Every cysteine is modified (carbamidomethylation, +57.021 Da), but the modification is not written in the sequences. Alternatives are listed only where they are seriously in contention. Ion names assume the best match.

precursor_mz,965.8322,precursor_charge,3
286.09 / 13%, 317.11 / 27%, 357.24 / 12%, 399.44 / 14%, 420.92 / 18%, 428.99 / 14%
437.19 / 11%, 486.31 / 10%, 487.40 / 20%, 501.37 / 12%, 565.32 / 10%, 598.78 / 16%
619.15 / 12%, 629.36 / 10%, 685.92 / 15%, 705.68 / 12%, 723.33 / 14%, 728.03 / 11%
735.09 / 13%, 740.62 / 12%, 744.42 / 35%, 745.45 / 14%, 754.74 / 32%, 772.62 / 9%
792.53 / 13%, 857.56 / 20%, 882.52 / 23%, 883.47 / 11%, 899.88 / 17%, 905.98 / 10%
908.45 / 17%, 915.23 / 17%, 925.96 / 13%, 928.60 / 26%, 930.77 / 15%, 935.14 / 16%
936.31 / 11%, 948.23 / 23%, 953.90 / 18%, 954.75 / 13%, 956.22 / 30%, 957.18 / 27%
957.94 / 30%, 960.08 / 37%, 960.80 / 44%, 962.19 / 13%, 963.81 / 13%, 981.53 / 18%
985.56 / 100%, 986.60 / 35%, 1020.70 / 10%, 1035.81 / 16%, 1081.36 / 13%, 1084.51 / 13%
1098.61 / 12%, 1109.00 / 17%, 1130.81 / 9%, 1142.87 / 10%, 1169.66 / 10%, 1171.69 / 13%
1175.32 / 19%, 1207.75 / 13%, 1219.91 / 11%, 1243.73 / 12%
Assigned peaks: {"317.11": "y3 +AAR", "487.40": "y5 +GL", "744.42": "y7 +EQ", "857.56": "y8 +I", "928.60": "y9 +A", "985.56": "y10 +G", "1098.61": "y11 +L", "357.24": "b3 +IEN", "956.22": "b19++", "629.36": "a6", "960.08": "parent-H2O+++", "745.45": "y7 M+1", "986.60": "y10 M+1"}
Suggested sequence: IENANDGLKDLVGGASENLGAIEQGLAAR - probable, 90%
Modifications: none; Share of listed intensity explained: 33%; Backbone bonds with an ion: 8 of 28; Protein match: Apolipoprotein A1/A4/E (KEC54_25680, A0AAX3WDI4); Taxon: Methylorubrum extorquens; Stretches of unproven order: I1-N3, A4-N18, E23-Q24, G25-L26, A27-R29

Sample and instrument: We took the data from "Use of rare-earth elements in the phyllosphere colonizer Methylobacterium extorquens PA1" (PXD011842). The origin of the sample is Methylorubrum extorquens PA1. The study examines how rare-earth elements such as La3+ regulate methanol dehydrogenases and other proteins in the phyllosphere bacterium Methylobacterium extorquens PA1. Proteomes of bacteria recovered from Arabidopsis thaliana leaves (in planta) were compared with those of bacteria grown on plates, and La3+-regulated proteins were identified in defined media. Conditions of this sample: strain: PA1; material: bacterial cells; setting: in planta (Arabidopsis thaliana phyllosphere). The digestion used trypsin. Fragment spectra were generated by HCD and measured on Orbitrap Fusion. Fragment masses are of low resolution, good to about 0.5 m/z.